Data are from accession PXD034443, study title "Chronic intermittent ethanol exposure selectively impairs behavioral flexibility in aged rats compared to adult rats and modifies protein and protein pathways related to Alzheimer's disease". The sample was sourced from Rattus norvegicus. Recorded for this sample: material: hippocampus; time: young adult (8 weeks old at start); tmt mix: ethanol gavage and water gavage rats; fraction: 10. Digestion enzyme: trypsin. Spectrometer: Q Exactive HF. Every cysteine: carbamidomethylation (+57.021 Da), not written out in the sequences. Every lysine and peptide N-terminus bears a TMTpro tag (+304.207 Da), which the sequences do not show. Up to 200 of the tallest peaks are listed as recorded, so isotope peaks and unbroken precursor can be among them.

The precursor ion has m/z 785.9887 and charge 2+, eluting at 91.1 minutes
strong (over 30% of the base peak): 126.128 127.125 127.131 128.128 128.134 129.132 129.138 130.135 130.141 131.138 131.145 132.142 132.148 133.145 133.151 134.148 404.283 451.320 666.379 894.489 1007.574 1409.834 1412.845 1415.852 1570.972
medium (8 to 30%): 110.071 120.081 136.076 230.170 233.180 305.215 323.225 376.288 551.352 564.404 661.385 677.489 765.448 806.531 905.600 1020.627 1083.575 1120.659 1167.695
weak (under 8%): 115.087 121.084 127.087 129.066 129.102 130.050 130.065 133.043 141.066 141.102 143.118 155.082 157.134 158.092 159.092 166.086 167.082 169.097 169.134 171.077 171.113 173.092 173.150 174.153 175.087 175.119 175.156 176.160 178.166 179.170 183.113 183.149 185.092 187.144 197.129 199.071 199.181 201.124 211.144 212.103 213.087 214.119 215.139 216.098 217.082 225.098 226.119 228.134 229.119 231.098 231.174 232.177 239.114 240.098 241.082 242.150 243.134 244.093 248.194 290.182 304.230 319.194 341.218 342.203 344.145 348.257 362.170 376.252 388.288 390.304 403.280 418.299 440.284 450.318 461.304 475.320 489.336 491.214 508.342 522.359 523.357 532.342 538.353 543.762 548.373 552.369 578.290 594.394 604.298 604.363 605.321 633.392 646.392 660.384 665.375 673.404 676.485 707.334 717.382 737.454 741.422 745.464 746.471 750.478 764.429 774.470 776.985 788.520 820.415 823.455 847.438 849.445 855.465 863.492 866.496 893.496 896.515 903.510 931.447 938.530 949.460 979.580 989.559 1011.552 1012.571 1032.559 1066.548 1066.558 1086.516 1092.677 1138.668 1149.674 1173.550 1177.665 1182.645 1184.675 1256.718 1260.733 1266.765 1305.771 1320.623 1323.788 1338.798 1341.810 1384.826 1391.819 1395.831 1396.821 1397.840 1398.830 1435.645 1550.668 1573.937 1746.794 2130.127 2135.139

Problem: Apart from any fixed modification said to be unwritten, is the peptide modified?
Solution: No modification to report.

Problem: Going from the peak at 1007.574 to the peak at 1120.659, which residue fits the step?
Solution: The difference is 113.085, which corresponds to leucine or isoleucine (L/I), residue mass 113.084.

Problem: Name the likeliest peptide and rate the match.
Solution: VFDVELLK (confident)

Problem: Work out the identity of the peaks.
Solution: 120.081 [imm. F], 121.084 [imm. F M+1], 126.128 [reporter ion], 127.125 [reporter ion], 127.131 [reporter ion], 128.128 [reporter ion], 128.134 [reporter ion], 129.132 [reporter ion], 129.138 [reporter ion], 130.135 [reporter ion], 130.141 [reporter ion], 131.138 [reporter ion], 131.145 [reporter ion], 132.142 [reporter ion], 132.148 [reporter ion], 133.145 [reporter ion], 133.151 [reporter ion], 134.148 [reporter ion], 201.124 [int(VE-28)], 215.139 [int(EL-28)], 229.119 [int(VE)], 243.134 [int(EL)], 305.215 [whole tag], 342.203 [int(VEL)], 344.145 [int(DVE)], 362.170 [int(FDV)], 376.288 [a1], 404.283 [b1], 451.320 [y1], 491.214 [int(FDVE)], 523.357 [a2], 551.352 [b2], 564.404 [y2], 666.379 [b3], 677.489 [y3], 737.454 [a4], 765.448 [b4], 776.985 [parent-18^2], 788.520 [y4-18], 806.531 [y4], 866.496 [a5], 894.489 [b5], 905.600 [y5], 979.580 [a6], 989.559 [b6-18], 1007.574 [b6], 1020.627 [y6], 1120.659 [b7], 1149.674 [y7-18], 1167.695 [y7], 1570.972 [parent]

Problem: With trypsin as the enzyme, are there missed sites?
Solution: None were missed.